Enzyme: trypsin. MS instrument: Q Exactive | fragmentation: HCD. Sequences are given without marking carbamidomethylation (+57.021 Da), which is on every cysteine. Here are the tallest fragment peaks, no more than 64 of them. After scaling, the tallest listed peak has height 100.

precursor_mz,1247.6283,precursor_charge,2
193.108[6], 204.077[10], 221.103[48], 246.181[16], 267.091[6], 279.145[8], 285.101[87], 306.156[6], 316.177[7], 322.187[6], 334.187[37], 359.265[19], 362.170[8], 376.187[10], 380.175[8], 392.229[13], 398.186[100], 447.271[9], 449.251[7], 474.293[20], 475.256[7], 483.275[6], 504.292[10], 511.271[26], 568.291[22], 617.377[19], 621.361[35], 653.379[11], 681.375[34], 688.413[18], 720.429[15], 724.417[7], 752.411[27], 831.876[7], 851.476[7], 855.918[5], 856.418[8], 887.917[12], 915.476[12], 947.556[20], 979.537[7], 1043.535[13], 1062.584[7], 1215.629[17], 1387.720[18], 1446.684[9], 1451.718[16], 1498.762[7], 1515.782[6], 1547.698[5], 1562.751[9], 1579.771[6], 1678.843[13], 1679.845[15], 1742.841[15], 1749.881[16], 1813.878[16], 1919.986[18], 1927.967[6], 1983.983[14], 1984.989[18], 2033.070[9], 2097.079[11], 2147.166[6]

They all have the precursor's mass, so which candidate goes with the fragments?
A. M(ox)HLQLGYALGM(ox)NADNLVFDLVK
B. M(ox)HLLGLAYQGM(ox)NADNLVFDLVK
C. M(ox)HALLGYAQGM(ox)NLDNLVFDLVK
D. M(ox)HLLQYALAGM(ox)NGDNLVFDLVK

B, which is M(ox)HLLGLAYQGM(ox)NADNLVFDLVK. Matched fragment ions of the b and y series: 14 for A, 23 for B, 10 for C and 14 for D.

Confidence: 99%
Ion assignments:
ion	m/z
b2-CH4SO	221.103
y2	246.181
b2-H2O	267.091
b2	285.101
b3-CH4SO	334.187
y3	359.265
internal-VFD	362.170
internal-FDL	376.187
b3-H2O	380.175
b3	398.186
b4-CH4SO	447.271
y4	474.293
internal-LVFD	475.256
a4	483.275
b5-CH4SO	504.292
b4	511.271
b5	568.291
b6-CH4SO	617.377
y5	621.361
a6	653.379
b6	681.375
b7-CH4SO	688.413
y6	720.429
a7	724.417
b7	752.411
b8-CH4SO	851.476
b16^2+	887.917
b8	915.476
y8	947.556
b9-CH4SO	979.537
b9	1043.535
y9	1062.584
precursor-CH4SO^2+	1215.629
y13-CH4SO	1387.720
y13	1451.718
y14-CH4SO	1515.782
b14	1547.698
y14-NH3	1562.751
y14	1579.771
y15-CH4SO	1678.843
y15-CH4SO isotope	1679.845
y15	1742.841
y16-CH4SO	1749.881
y16	1813.878
y18-CH4SO	1919.986
y18	1983.983
y18 isotope	1984.989
y19-CH4SO	2033.070
y19	2097.079